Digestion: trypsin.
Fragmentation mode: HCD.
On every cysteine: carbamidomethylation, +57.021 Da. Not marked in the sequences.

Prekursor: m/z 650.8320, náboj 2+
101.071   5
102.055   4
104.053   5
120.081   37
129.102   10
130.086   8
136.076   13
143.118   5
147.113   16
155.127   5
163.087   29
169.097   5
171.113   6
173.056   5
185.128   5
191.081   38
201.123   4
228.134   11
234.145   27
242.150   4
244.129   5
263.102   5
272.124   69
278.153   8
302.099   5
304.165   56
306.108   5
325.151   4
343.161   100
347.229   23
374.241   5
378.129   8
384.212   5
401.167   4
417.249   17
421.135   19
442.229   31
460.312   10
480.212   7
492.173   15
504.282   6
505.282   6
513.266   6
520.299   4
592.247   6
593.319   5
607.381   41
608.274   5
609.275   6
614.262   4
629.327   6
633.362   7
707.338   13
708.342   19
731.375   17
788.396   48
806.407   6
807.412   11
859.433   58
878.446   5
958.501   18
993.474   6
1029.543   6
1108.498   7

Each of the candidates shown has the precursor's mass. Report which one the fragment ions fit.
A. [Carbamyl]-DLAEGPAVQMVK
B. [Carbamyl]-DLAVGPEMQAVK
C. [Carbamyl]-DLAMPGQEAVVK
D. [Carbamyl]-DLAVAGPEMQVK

Answer: D ([Carbamyl]-DLAVAGPEMQVK). b and y ions matched in the spectrum: 6 for A, 7 for B, 5 for C and 12 for D.

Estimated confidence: 99%
Annotation: 101.07 (imm Q); 102.06 (imm E); 104.05 (imm M); 129.10 (y1-H2O); 130.09 (y1-NH3); 143.12 (internal AV-CO); 147.11 (y1); 171.11 (internal AV); 185.13 (internal LA); 228.13 (internal QV); 242.15 (internal AVA); 244.13 (a2); 272.12 (b2); 325.15 (b3-H2O); 343.16 (b3); 374.24 (y3); 442.23 (b4); 505.28 (y4); 513.27 (b5); 731.38 (y6); 788.40 (y7); 859.43 (y8); 958.50 (y9); 1029.54 (y10)